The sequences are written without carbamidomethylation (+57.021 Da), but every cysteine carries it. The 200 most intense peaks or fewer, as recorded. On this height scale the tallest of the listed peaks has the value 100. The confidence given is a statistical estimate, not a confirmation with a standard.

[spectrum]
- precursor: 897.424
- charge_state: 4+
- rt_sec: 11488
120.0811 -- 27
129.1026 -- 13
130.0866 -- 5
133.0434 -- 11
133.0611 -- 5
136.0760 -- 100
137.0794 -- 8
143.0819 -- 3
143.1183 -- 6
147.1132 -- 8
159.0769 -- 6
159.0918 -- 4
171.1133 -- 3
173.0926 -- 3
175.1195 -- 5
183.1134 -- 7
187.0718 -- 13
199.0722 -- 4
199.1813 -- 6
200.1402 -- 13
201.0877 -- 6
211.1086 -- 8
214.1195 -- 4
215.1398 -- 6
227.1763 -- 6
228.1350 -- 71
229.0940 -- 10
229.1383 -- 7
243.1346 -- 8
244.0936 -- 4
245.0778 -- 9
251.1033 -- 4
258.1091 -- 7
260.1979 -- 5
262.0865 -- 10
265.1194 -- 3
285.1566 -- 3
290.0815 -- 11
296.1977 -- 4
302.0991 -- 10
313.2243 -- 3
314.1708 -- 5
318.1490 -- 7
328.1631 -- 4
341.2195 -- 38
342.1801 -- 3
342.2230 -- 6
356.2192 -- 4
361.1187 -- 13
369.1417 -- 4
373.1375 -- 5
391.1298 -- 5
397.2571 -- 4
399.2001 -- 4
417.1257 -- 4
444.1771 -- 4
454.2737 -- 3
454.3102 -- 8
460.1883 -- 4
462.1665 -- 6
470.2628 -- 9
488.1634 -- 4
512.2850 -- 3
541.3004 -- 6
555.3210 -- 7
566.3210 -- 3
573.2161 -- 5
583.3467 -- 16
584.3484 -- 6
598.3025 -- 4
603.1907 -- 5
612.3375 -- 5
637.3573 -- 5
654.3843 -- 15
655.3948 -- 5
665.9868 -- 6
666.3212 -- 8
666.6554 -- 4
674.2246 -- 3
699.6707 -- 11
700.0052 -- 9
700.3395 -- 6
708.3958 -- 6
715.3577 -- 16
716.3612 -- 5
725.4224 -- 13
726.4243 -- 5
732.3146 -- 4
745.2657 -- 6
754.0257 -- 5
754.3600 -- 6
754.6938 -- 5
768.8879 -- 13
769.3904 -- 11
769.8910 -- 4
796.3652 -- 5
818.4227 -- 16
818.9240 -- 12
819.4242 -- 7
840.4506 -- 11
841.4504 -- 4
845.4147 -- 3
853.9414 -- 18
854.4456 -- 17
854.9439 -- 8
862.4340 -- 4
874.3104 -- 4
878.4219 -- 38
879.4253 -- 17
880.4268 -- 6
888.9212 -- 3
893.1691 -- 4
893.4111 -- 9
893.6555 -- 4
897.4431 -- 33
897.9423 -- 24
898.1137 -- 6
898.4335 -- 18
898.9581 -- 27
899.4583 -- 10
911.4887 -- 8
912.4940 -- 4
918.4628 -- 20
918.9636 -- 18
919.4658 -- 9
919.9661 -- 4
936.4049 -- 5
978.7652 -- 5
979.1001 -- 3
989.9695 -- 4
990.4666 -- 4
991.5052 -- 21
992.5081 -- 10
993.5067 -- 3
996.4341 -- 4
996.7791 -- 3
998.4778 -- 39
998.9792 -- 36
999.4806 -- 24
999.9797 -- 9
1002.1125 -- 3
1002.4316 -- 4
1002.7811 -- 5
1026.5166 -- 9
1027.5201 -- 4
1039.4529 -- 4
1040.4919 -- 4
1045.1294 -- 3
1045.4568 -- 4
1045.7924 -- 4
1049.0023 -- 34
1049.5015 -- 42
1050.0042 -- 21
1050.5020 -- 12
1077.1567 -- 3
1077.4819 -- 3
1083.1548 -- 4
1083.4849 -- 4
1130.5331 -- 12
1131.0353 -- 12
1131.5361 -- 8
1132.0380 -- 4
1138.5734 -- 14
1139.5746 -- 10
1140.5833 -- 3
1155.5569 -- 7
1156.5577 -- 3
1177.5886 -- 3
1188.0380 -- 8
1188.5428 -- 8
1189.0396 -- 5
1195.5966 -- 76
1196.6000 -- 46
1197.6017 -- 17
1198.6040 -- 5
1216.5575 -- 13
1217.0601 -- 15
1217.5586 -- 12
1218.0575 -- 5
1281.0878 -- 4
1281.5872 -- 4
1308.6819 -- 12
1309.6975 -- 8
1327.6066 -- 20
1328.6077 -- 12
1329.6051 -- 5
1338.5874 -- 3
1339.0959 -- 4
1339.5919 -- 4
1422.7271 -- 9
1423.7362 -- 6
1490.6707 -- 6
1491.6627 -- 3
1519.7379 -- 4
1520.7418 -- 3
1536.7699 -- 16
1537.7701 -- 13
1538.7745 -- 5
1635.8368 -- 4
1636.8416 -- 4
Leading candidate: LNILEAADADEGDYTCEAVNNIGFIYCTGHLK
Confidence in the match: 99%
Not ruled out: none
PTMs: only the fixed ones
Molecular formula: C155H236N40O54S2
Calculated monoisotopic mass: 3585.6392 Da
Intensity explained: 84%
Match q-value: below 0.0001
Precursor neutral mass: 3585.667 Da
Stretches of unproven order: L1-N2
Ion assignments:
m/z 136.0760: Imm-Y
m/z 1195.5966: y10
m/z 228.1350: b2
m/z 1196.6000: y10 isotope
m/z 1049.5015: y18++ isotope
m/z 998.4778: y17++
m/z 341.2195: b3
m/z 878.4219: y7
m/z 998.9792: y17++ isotope
m/z 1049.0023: y18++
m/z 120.0811: Imm-F
m/z 999.4806: y17++ 2nd isotope
m/z 1050.0042: y18++ 2nd isotope
m/z 991.5052: y8
m/z 918.4628: y16++
m/z 1327.6066: b13
m/z 918.9636: y16++ isotope
m/z 853.9414: y15++
m/z 1197.6017: y10 2nd isotope
m/z 879.4253: y7 isotope
m/z 854.4456: y15++ isotope
m/z 583.3467: b5
m/z 1536.7699: y13
m/z 715.3577: y6
m/z 818.4227: y14++
m/z 1217.0601: y21++ isotope
m/z 654.3843: b6
m/z 1138.5734: y9
m/z 768.8879: y13++
m/z 1537.7701: y13 isotope
m/z 725.4224: b7
m/z 1216.5575: y21++
m/z 187.0718: int(AD)
m/z 129.1026: y1-H2O
m/z 361.1187: int(CEA)
m/z 200.1402: a2
m/z 818.9240: y14++ isotope
m/z 1050.5020: y18++ 3rd isotope
m/z 1130.5331: y19++
m/z 1131.0353: y19++ isotope
m/z 1328.6077: b13 isotope
m/z 1308.6819: y11
m/z 1217.5586: y21++ 2nd isotope
m/z 133.0434: Imm-C(cam)
m/z 840.4506: b8
m/z 769.3904: y13++ isotope
m/z 290.0815: int(CE)
m/z 699.6707: y18+++
m/z 992.5081: y8 isotope
m/z 262.0865: int(TC)
m/z 302.0991: int(DAD)
m/z 229.0940: int(NN)
m/z 1139.5746: y9 isotope
m/z 1422.7271: y12
m/z 919.4658: y16++ 2nd isotope
m/z 700.0052: y18+++ isotope
m/z 470.2628: int(NILE)
m/z 999.9797: y17++ 3rd isotope
m/z 245.0778: int(DE)
m/z 1026.5166: b10
m/z 911.4887: b9
m/z 243.1346: int(LE)
m/z 211.1086: b2-NH3
m/z 147.1132: y1
m/z 1131.5361: y19++ 2nd isotope
m/z 1188.0380: y20++
m/z 1188.5428: y20++ isotope
m/z 854.9439: y15++ 2nd isotope
m/z 666.3212: y17+++ isotope
m/z 137.0794: Imm-Y isotope
m/z 258.1091: int(AAD)
m/z 555.3210: y5
m/z 229.1383: b2 isotope
m/z 819.4242: y14++ 2nd isotope
m/z 1155.5569: b11
m/z 342.2230: b3 isotope
m/z 227.1763: int(IL)
m/z 880.4268: y7 2nd isotope
m/z 215.1398: int(LE-CO)
m/z 462.1665: int(TCEA)
m/z 199.1813: int(IL-CO)
m/z 159.0769: int(TG)
m/z 143.1183: int(AV-CO)
m/z 1423.7362: y12 isotope
m/z 754.3600: y19+++ isotope
m/z 708.3958: b7-NH3
m/z 201.0877: int(EA)
m/z 665.9868: y17+++
m/z 1490.6707: b14
m/z 700.3395: y18+++ 2nd isotope
m/z 584.3484: b5 isotope
m/z 1538.7745: y13 2nd isotope
m/z 391.1298: int(TCE)
m/z 754.0257: y19+++
m/z 716.3612: y6 isotope
m/z 1189.0396: y20++ 2nd isotope
m/z 726.4243: b7 isotope
m/z 637.3573: b6-NH3
m/z 260.1979: y2
m/z 754.6938: y19+++ 2nd isotope
m/z 1218.0575: y21++ 3rd isotope
m/z 1329.6051: b13 2nd isotope
m/z 373.1375: int(ADAD)
m/z 314.1708: int(LEA)
m/z 1198.6040: y10 3rd isotope
m/z 130.0866: y1-NH3
m/z 769.8910: y13++ 2nd isotope
m/z 1281.5872: y22++ isotope
m/z 1635.8368: y14
m/z 1045.4568: y28+++ isotope
m/z 1027.5201: b10 isotope
m/z 417.1257: int(DEGD)
m/z 841.4504: b8 isotope
m/z 893.1691: p-NH3++++
m/z 598.3025: y10++
m/z 214.1195: int(VN)
m/z 397.2571: y3
m/z 1045.7924: y28+++ 2nd isotope
m/z 1519.7379: y13-NH3
m/z 666.6554: y17+++ 2nd isotope
m/z 1636.8416: y14 isotope
m/z 989.9695: y17-NH3++
m/z 399.2001: y10+++
m/z 1339.0959: y23++ isotope
m/z 912.4940: b9 isotope
m/z 328.1631: int(VNN)
m/z 460.1883: int(CEAV)
m/z 356.2192: int(ILE)
m/z 990.4666: y17-NH3++ isotope
m/z 919.9661: y16++ 3rd isotope
m/z 1339.5919: y23++ 2nd isotope
m/z 1040.4919: y18-NH3++
m/z 1281.0878: y22++
m/z 1132.0380: y19++ 3rd isotope
m/z 1177.5886: y10-H2O
m/z 1002.1125: y27+++
m/z 173.0926: int(EA-CO)
m/z 454.2737: y4
m/z 285.1566: int(AVN)
m/z 566.3210: b5-NH3
m/z 993.5067: y8 2nd isotope
m/z 342.1801: int(NNI)
m/z 1520.7418: y13-NH3 isotope
m/z 1156.5577: b11 isotope
m/z 1140.5833: y9 2nd isotope
m/z 1338.5874: y23++
m/z 143.0819: int(AA)
m/z 265.1194: int(YT)
m/z 1491.6627: b14 isotope
m/z 1045.1294: y28+++
m/z 171.1133: int(AV)
m/z 313.2243: a3

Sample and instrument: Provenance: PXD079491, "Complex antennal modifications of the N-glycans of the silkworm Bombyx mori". Taxon: Bombyx mori. Conditions of this sample: extract: HILIC glycopeptide enrichment, trypsin in-solution digest. Digestion was done with trypsin. How were the spectra acquired? On Q Exactive HF, using HCD.